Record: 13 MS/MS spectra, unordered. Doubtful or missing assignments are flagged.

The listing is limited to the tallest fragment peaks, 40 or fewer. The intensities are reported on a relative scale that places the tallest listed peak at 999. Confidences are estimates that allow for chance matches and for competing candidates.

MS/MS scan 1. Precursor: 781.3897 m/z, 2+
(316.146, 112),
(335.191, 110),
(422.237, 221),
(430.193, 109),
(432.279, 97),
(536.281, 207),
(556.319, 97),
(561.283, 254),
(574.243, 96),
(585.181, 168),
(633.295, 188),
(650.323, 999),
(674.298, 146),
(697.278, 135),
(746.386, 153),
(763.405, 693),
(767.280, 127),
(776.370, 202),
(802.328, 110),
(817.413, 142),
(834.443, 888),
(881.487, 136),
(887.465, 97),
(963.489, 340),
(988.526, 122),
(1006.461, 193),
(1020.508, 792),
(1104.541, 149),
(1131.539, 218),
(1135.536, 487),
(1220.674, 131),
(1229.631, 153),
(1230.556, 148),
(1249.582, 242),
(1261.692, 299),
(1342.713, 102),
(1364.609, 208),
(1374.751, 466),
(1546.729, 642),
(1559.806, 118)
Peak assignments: {"556.319": "b5", "561.283": "y4", "776.370": "y6", "1006.461": "y8", "1230.556": "y10-H2O"}
ID: IVTQNTENTPWMK [0.90]
Modifications: none
Matched intensity: 9%
Protein's organism: Mus musculus
Measured neutral mass: 1560.765 Da

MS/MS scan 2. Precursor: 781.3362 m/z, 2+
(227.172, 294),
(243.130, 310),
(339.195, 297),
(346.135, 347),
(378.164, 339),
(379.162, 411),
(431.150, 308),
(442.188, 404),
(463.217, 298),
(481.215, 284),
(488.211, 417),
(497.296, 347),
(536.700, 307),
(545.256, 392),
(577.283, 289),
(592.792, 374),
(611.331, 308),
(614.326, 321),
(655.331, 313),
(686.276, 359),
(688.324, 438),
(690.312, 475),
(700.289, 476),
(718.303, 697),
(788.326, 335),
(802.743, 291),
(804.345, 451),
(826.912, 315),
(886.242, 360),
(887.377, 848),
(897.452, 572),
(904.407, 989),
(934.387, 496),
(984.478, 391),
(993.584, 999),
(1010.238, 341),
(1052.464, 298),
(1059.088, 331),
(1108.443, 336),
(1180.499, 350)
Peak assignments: {"463.217": "y3", "934.387": "y8"}
ID: STPADRNGGQDQC[Carbamidomethyl]R [0.60]
Measured neutral mass: 1560.658 Da

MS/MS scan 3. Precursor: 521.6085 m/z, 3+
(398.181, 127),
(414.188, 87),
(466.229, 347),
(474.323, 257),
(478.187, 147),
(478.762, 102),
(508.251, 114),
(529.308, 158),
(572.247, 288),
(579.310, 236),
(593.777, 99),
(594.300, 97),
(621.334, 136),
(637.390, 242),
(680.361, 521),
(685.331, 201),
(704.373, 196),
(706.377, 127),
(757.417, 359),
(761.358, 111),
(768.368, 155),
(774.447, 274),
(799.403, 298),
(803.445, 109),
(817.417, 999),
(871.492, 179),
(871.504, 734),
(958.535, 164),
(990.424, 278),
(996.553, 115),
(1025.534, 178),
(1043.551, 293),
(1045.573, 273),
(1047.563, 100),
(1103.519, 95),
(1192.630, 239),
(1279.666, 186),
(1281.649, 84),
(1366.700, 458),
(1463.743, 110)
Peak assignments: {"398.181": "internal PHY", "474.323": "y4", "637.390": "y5", "757.417": "y6-NH3", "774.447": "y6", "871.504": "y7", "958.535": "y8", "1045.573": "y9", "1192.630": "y10", "1279.666": "y11", "1366.700": "y12", "1463.743": "y13"}
ID: VPSSFSSPHYITLK [0.99]
Modifications: none
Matched intensity: 37%
Protein's organism: Mus musculus
Measured neutral mass: 1561.804 Da

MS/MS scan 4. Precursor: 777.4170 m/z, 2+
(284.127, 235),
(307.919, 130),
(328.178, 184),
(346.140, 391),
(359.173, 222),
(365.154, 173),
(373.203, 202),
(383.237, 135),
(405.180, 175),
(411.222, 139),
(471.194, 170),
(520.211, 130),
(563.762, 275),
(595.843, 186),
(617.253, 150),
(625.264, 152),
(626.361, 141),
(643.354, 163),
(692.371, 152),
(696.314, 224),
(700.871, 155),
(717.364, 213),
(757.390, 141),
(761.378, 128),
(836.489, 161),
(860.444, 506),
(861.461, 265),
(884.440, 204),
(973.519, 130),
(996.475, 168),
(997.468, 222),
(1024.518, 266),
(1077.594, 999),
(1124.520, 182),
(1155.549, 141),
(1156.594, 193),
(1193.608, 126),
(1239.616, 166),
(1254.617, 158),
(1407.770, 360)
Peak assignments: {"346.140": "b3-H2O", "405.180": "internal FEQ", "595.843": "y10^2+", "996.475": "b8", "1077.594": "y9", "1124.520": "b9"}
ID: FSELKDFEQLVAK [0.90]
Modifications: none
Matched intensity: 24%
Protein's organism: Mus musculus
Measured neutral mass: 1552.819 Da

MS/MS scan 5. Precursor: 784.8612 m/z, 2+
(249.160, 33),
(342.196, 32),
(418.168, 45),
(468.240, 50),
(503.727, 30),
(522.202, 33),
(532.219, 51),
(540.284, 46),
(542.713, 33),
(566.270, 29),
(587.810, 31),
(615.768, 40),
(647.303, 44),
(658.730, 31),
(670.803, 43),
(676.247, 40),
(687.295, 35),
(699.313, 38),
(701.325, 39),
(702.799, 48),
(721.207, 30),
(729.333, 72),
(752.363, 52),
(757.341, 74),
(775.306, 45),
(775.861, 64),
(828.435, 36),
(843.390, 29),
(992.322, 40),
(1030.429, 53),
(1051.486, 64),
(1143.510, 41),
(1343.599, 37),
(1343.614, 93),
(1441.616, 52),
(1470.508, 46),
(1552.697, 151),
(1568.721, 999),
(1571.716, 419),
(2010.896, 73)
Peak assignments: {"468.240": "y4", "699.313": "y12-NH3^2+", "702.799": "b13-H2O^2+", "729.333": "a7", "757.341": "b7", "775.861": "p-H2O^2+", "1030.429": "b9", "1343.614": "y11", "1568.721": "p"}
ID: GPANC[Carbamidomethyl]KEC[Carbamidomethyl]IAGYTK [0.90]
Modifications: carbamidomethylation on C5 and carbamidomethylation on C8
Matched intensity: 46%
Protein's organism: Mus musculus
Measured neutral mass: 1567.708 Da

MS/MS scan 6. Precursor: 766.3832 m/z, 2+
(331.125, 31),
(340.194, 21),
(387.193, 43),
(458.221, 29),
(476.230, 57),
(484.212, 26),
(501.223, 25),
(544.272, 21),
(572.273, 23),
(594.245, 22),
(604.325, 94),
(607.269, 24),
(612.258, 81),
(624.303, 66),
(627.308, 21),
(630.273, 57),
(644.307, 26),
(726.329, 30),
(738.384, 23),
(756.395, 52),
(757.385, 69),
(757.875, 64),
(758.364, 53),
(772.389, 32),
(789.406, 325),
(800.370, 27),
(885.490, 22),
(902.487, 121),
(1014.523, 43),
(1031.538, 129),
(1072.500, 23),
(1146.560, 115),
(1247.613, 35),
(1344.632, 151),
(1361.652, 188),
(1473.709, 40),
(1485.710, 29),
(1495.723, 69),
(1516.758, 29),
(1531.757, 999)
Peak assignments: {"331.125": "internal NTD", "458.221": "y4-H2O", "476.230": "y4", "484.212": "b5-NH3", "501.223": "b5", "604.325": "y5", "612.258": "b6-H2O", "624.303": "y11^2+", "630.273": "b6", "726.329": "b7-NH3", "757.385": "p-H2O^2+", "757.875": "p-NH3^2+", "772.389": "y7-NH3", "789.406": "y7", "800.370": "b8", "902.487": "y8", "1014.523": "y9-NH3", "1031.538": "y9", "1146.560": "y10", "1247.613": "y11", "1344.632": "y12-NH3", "1361.652": "y12", "1531.757": "p"}
ID: GLNTDELGQKEEAK [0.99]
Modifications: none
Matched intensity: 84%
Protein's organism: Mus musculus
Measured neutral mass: 1530.752 Da

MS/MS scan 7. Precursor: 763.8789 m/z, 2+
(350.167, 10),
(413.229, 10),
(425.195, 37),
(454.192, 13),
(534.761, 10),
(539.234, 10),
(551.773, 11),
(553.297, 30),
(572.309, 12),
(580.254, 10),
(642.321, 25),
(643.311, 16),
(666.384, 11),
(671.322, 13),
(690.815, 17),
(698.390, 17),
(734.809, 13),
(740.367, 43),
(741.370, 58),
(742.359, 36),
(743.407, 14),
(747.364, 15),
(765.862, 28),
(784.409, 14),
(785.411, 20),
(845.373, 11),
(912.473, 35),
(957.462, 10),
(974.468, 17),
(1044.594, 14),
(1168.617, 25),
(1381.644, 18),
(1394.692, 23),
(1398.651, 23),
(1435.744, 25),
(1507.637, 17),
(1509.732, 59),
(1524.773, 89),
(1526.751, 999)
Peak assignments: {"425.195": "y3", "551.773": "b9^2+", "553.297": "y4", "572.309": "b5", "642.321": "y10^2+", "666.384": "y5", "690.815": "b11^2+", "974.468": "b8", "1381.644": "y11-NH3", "1398.651": "y11", "1526.751": "p"}
ID: KDSQIC[Carbamidomethyl]ELKYDK [0.90]
Modifications: carbamidomethylation on C6
Matched intensity: 65%
Protein's organism: Mus musculus
Measured neutral mass: 1525.743 Da

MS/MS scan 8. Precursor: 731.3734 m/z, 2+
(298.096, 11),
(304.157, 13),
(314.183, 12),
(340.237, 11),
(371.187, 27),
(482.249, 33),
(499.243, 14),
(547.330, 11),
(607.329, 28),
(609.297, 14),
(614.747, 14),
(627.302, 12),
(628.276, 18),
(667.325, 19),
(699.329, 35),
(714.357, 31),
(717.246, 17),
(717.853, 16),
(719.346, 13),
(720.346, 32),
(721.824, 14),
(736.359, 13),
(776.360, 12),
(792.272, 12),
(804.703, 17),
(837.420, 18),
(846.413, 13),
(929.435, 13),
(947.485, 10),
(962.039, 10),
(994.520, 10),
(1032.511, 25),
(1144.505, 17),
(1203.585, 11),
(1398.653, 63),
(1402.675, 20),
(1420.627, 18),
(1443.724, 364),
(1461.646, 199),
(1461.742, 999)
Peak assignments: {"371.187": "b3", "482.249": "y7^2+", "499.243": "b4", "607.329": "y4", "609.297": "b5-H2O", "627.302": "b5", "719.346": "y5-NH3", "736.359": "y5"}
ID: QLEQQVEEFRR [0.90]
Modifications: none
Matched intensity: 7%
Protein's organism: Mus musculus
Measured neutral mass: 1460.732 Da

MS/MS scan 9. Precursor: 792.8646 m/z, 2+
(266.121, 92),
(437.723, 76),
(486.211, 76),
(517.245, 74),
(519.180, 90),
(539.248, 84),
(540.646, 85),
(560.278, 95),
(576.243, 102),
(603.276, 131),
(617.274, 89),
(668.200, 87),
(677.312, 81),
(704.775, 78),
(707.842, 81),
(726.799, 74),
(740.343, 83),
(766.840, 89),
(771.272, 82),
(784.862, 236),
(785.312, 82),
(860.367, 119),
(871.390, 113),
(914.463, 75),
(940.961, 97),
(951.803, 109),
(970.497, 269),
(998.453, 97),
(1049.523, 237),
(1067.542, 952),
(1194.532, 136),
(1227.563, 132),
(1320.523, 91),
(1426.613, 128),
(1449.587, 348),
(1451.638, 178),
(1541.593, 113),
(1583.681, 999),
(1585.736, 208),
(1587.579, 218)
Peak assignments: {"970.497": "y10", "1049.523": "y11-H2O", "1067.542": "y11", "1227.563": "y12"}
ID: GNWC[Carbamidomethyl]PGPGSLHTSSK [0.60]
Measured neutral mass: 1583.715 Da

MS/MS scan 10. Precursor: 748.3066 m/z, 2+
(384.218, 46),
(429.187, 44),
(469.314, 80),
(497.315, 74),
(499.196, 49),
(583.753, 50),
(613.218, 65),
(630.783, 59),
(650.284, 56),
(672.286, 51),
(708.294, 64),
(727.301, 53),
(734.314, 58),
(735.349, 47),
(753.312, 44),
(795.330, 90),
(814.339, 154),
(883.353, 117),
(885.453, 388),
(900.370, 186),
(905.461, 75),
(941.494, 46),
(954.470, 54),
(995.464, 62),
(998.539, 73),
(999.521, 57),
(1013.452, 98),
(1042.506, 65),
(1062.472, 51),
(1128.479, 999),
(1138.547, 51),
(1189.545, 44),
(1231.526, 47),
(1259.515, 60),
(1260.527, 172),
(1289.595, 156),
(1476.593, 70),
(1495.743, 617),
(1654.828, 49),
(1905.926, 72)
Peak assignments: {"613.218": "b6", "708.294": "b7-H2O", "795.330": "b8-H2O", "900.370": "b9", "1013.452": "b10", "1128.479": "b11", "1231.526": "a12", "1259.515": "b12"}
ID: SDGHTDLSSLDMMS [0.90]
Modifications: none
Matched intensity: 34%
Protein's organism: Mus musculus
Measured neutral mass: 1494.599 Da

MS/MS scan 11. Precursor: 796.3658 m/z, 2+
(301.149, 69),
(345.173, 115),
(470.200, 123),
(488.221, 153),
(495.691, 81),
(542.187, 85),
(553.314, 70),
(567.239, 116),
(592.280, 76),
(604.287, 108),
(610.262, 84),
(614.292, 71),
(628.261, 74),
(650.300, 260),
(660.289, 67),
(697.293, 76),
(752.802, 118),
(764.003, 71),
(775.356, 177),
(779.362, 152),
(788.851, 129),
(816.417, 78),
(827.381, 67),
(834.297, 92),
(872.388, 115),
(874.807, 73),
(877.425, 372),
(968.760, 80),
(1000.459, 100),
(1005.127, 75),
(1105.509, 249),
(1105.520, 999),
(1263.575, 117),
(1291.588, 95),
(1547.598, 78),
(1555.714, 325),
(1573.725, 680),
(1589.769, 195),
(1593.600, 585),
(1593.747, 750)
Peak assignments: {"301.149": "b3", "345.173": "y3-H2O", "567.239": "b6-NH3", "650.300": "y6", "697.293": "b7-H2O", "877.425": "y8", "1105.520": "y10", "1291.588": "y12"}
ID: QATGEPMVQGTEESK [0.90]
Modifications: none
Matched intensity: 28%
Protein's organism: Mus musculus
Measured neutral mass: 1590.717 Da

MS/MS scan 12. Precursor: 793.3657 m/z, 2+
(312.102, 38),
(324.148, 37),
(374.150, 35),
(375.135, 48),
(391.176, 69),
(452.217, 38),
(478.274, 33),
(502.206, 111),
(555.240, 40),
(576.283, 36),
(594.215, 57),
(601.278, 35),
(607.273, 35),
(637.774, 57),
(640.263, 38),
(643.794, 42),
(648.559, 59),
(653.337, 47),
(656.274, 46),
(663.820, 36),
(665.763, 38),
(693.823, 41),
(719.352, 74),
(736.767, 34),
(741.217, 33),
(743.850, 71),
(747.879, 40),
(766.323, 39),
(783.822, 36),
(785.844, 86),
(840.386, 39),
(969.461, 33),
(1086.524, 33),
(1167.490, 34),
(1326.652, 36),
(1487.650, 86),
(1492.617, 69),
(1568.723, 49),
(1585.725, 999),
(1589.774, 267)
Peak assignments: {"374.150": "b3", "502.206": "b4", "601.278": "b5", "663.820": "y11^2+", "719.352": "y6", "1326.652": "y11", "1585.725": "p"}
ID: VC[Carbamidomethyl]NQVEHLNSEEK [0.90]
Modifications: carbamidomethylation on C2
Matched intensity: 43%
Protein's organism: Mus musculus
Measured neutral mass: 1584.717 Da

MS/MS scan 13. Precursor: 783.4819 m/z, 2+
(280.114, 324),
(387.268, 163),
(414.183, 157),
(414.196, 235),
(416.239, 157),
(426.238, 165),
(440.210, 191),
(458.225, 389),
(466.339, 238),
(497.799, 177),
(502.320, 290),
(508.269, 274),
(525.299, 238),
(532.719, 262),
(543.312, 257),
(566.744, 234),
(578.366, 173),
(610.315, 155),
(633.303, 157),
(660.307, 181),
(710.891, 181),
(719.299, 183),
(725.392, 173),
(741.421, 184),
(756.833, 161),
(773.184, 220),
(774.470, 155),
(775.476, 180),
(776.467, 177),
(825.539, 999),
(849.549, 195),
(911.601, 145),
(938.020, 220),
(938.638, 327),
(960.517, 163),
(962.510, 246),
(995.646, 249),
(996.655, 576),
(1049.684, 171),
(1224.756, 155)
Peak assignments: {"414.196": "internal ENIG", "440.210": "b4-H2O", "458.225": "b4", "502.320": "y4", "610.315": "b6-H2O", "741.421": "b7", "774.470": "p-H2O^2+", "825.539": "y7", "938.638": "y8", "995.646": "y9"}
ID: LTENIGLPLILLEK [0.90]
Modifications: none
Matched intensity: 33%
Protein's organism: Mus musculus
Measured neutral mass: 1564.949 Da

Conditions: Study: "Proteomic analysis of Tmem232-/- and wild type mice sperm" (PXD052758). organism=Mus musculus. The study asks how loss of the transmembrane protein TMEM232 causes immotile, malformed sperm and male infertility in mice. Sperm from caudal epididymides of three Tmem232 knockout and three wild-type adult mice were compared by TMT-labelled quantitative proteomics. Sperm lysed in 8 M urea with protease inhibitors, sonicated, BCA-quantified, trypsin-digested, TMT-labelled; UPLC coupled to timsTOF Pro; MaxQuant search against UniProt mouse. Proteolytic enzyme: trypsin. The instrument used was timsTOF Pro. Fragments with a clear isotope pattern were recalculated as singly charged ions.